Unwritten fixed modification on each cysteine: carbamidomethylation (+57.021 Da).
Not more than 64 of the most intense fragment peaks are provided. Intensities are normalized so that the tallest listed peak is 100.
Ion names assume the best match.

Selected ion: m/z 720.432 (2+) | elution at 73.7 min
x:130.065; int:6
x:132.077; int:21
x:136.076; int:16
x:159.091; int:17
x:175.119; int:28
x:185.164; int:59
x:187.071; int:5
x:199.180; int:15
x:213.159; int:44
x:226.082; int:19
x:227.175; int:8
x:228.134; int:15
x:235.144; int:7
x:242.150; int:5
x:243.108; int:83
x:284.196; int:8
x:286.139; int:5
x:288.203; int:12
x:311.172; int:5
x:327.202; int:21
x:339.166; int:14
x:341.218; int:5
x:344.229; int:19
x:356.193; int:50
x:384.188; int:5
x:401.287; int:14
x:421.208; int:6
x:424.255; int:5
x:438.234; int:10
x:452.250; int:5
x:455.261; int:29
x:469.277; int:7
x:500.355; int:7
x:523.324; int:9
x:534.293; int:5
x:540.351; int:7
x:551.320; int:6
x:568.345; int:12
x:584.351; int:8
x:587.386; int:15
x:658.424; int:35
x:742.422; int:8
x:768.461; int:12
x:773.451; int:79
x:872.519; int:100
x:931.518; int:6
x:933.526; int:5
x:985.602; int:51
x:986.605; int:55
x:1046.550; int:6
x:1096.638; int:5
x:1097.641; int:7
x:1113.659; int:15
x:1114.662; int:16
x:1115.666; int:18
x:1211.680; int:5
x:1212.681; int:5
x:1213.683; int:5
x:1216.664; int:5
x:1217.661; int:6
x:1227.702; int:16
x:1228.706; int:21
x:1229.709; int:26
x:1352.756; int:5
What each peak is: {"y8": 872.519, "NQ internal": 243.108, "y7": 773.451, "a2": 185.164, "y9 isotope": 986.605, "y9": 985.602, "LNQ internal": 356.193, "b2": 213.159, "y6": 658.424, "b4": 455.261, "y1": 175.119, "y11 2nd isotope": 1229.709, "b3": 327.202, "y11 isotope": 1228.706, "y10 2nd isotope": 1115.666, "y10 isotope": 1114.662, "y11": 1227.702, "LL-CO internal": 199.180, "y5": 587.386, "y10": 1113.659, "LN internal": 228.134, "y3": 401.287, "b5": 568.345, "y2": 288.203, "b4-NH3": 438.234, "LL internal": 227.175, "a5": 540.351, "y4": 500.355, "y10-NH3 isotope": 1097.641, "LNQL internal": 469.277, "b5-NH3": 551.320, "y10-NH3": 1096.638, "DA internal": 187.071, "QLV internal": 341.218, "VDA internal": 286.139, "QL internal": 242.150}
Best candidate: VLNQLVDASVLLR
Confidence in the match: 99%
Neutral mass: 1438.849 Da | Residues the ladder does not order: V1-L2

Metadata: Digested with trypsin. Precursors were fragmented using HCD; instrument: Orbitrap Fusion.